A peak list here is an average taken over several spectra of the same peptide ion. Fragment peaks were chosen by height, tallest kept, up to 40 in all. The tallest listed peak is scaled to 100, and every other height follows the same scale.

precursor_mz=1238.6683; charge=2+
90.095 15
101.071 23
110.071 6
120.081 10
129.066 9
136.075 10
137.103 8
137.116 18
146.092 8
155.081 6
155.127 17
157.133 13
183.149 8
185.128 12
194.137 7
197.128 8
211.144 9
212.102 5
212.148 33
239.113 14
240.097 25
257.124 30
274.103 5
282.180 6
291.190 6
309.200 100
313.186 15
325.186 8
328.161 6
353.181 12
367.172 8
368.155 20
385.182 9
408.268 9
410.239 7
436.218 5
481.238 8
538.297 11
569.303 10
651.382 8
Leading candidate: AIQQQIENPLAQ(+0.98)QILSGELVPGK(+0.98)
Assignment confidence: outside chance
Competing matches: AIQQQIEN(+0.98)PLAQQILSGELVPGK(+0.98) [outside chance]; AIQQQIENPLAQQ(+0.98)ILSGELVPGK(+0.98) [outside chance]
Labelled peaks (top candidate):
ion	m/z
imm Q	101.071
a2	157.133
b2	185.128
b3	313.186
b5	569.303

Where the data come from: Material from Escherichia coli was analysed. Tandem mass spectra were obtained by HCD.